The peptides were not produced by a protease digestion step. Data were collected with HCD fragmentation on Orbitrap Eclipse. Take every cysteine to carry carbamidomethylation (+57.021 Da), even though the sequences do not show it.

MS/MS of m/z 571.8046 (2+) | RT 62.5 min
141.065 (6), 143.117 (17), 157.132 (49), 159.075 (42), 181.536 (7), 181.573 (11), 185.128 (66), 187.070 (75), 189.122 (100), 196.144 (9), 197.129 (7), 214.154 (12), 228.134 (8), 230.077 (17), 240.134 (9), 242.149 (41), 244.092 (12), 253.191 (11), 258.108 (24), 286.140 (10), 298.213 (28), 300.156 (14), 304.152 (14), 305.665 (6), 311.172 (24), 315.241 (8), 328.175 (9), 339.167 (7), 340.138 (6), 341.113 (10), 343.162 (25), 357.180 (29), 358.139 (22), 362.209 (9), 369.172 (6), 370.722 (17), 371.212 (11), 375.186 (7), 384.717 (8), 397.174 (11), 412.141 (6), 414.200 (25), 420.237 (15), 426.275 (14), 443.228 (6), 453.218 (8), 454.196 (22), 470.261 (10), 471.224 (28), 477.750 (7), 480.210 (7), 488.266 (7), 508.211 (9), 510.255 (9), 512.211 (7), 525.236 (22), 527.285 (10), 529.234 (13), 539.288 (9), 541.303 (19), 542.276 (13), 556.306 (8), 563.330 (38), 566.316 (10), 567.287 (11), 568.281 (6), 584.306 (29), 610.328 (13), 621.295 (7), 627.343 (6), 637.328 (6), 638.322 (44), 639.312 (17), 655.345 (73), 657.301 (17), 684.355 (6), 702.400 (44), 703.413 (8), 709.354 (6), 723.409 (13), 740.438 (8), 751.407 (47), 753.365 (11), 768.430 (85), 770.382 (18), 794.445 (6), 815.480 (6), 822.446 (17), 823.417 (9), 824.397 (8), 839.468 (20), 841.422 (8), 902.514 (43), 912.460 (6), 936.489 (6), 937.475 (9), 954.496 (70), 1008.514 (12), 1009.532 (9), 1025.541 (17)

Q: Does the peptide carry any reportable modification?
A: No, none.

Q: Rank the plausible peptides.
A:
1. ALLQDNIADAV	99%

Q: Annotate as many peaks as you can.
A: 189.122 y(2), 304.152 y(3), 375.186 y(4), 488.266 y(5), 185.128 b(2), 298.213 b(3), 426.275 b(4), 541.303 b(5), 655.345 b(6), 768.430 b(7), 839.468 b(8), 954.496 b(9), 1025.541 b(10), 286.140 y(3)-H2O, 357.180 y(4)-H2O, 470.261 y(5)-H2O, 584.306 y(6)-H2O, 637.328 b(6)-H2O, 638.322 b(6)-NH3, 751.407 b(7)-NH3, 822.446 b(8)-NH3, 936.489 b(9)-H2O, 937.475 b(9)-NH3, 1008.514 b(10)-NH3, 157.132 a(2), 740.438 a(7), 187.070 internal AD, 214.154 internal LQ-CO, 228.134 internal NI, 230.077 internal DN, 242.149 internal LQ, 244.092 internal QD, 258.108 internal ADA, 300.156 internal IAD, 343.162 internal DNI, 358.139 internal QDN, 414.200 internal DNIA, 471.224 internal LQDN

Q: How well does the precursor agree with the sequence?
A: Using the theoretical m/z of 571.8062, one obtains an error of -2.8 ppm.

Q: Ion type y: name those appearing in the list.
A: y2, y3, y4 and y5.

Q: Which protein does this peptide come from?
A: Lysozyme C (LYZ, P61626), residues 101 to 111.

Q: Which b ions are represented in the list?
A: b2, b3, b4, b5, b6, b7, b8, b9 and b10.